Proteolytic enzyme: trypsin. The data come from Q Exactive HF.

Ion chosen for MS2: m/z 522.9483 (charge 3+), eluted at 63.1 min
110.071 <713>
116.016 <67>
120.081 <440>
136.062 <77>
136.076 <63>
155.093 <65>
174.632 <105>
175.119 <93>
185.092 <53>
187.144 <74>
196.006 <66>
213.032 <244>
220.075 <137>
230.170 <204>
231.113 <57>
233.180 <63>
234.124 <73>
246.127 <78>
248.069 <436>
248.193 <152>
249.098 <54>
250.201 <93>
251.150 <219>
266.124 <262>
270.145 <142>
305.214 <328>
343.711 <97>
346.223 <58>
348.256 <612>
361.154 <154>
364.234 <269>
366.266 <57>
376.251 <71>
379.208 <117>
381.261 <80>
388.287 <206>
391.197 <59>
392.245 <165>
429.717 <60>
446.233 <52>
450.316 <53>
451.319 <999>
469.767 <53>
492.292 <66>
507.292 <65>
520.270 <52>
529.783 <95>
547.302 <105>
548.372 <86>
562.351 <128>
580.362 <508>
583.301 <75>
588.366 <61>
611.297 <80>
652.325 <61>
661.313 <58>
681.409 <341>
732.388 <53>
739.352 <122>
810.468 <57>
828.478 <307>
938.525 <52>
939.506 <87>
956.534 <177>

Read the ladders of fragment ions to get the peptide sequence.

The precursor at m/z 522.9483 with charge 3+ has a neutral mass of 1565.823 Da.

y fragments, read from the C-terminus, starting with one water and one proton (19.018):
y1 451.319: +432.301 = K(+304.21)
y2 580.362: +129.043 = E
y3 681.409: +101.047 = T
y4 828.478: +147.069 = F
y5 956.534: +128.056 = Q
MH+ exceeds the last y ion by 610.30, corresponding to a gap, not read here

Reading from the N-terminal end, the b series starts at a proton (1.007):
b2 248.069: +247.062 = maybe C(+57.02) + S; order not shown
b3 361.154: +113.085 = L/I
b5 611.297: +250.143 = maybe H + L/I; order not shown
b6 739.352: +128.055 = Q

Combined: <247.062>L<250.143>QFTEK(+304.21). These steps give only the mass of each gap. L stands for leucine or isoleucine, which have the same mass.

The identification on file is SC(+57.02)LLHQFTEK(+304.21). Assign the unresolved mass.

Gap 247.062 -> SC(+57.02) (247.063)
Gap 250.143 -> LH (250.143)
Peptide mass: 1565.820 Da (calculated).

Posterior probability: 99%
Marked peaks:
mz,ion
110.071,H immonium
120.081,F immonium
220.075,a2+
248.069,b2+
251.150,LH internal
266.124,HQ internal
305.214,intact tag
361.154,b3+
364.234,LLH internal
379.208,LHQ internal
451.319,y1+
469.767,y5-H2O++
492.292,LLHQ internal
547.302,y6++
562.351,y2-H2O+
580.362,y2+
583.301,a5+
611.297,b5+
681.409,y3+
739.352,b6+
810.468,y4-H2O+
828.478,y4+
938.525,y5-H2O+
939.506,y5-NH3+
956.534,y5+